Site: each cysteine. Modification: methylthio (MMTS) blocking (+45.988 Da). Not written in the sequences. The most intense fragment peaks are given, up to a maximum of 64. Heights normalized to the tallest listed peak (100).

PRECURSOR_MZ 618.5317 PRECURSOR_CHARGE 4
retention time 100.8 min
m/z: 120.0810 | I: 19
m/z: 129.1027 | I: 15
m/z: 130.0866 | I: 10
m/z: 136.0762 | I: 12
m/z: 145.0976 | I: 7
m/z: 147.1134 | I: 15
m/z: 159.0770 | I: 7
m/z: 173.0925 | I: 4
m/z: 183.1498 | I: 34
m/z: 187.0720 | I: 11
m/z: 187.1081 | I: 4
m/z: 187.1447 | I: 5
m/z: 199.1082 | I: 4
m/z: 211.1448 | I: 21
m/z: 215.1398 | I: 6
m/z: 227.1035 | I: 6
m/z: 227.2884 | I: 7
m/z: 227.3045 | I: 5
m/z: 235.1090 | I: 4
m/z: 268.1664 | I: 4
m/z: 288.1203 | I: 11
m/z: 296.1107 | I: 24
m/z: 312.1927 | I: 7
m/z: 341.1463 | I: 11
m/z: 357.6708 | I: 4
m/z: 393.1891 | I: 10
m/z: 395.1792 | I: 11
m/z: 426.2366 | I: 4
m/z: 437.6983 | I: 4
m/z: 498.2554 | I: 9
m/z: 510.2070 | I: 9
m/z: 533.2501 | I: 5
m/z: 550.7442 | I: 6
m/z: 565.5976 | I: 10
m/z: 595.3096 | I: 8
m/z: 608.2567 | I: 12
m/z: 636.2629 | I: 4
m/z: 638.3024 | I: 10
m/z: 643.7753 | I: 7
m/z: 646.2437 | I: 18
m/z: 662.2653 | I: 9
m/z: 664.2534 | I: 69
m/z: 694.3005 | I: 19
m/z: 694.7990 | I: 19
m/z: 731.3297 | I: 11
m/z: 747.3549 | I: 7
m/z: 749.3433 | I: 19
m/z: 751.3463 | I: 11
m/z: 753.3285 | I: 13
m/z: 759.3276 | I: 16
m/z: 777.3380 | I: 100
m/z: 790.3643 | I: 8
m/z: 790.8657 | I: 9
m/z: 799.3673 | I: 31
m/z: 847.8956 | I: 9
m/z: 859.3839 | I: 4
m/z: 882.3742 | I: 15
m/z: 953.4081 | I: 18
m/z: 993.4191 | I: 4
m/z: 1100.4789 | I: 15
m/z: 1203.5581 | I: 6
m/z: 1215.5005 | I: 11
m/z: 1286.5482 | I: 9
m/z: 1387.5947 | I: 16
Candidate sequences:
#1 DAIPENLPPLTADFAEDKDVCK and an aluminium ion in place of three protons (+23.958 Da), position not fixed by the fragments (90%)
Protein match: Albumin (ALB, P02769); Protein positions: 319-340; Taxon: Bos taurus; Observed mass: 2470.098 Da
Matched peaks: 147.1134: y1; 296.1107: y2; 395.1792: y3; 510.2070: y4; 638.3024: y5; 753.3285: y6; 882.3742: y7; 953.4081: y8; 1100.4789: y9; 550.7442: y9++; 1215.5005: y10; 608.2567: y10++; 1286.5482: y11; 643.7753: y11++; 1387.5947: y12; 694.3005: y12++; 799.3673: y14++; 533.2501: y14+++; 847.8956: y15++; 565.5976: y15+++; 187.0720: b2; 664.2534: b6; 777.3380: b7; 129.1027: y1-H2O; 130.0866: y1-NH3; 790.3643: y14-H2O++; 646.2437: b6-H2O; 759.3276: b7-H2O; 159.0770: a2; 636.2629: a6; 749.3433: a7; 145.0976: int TA-CO; 173.0925: int TA; 183.1498: int IP-CO; 187.1447: int LT-CO; 211.1448: int IP; 215.1398: int LT; 288.1203: int TAD; 312.1927: int PLT; 498.2554: int PLTAD; 595.3096: int PPLTAD; 120.0810: imm. F; 694.7990: y12++ isotope; 790.8657: y14-H2O++ isotope

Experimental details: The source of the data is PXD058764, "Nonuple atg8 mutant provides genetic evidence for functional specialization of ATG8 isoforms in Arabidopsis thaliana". The material is from Arabidopsis thaliana. Proteolysis: trypsin. The mass spectrometer used was Orbitrap Exploris 480, with HCD as the fragmentation method.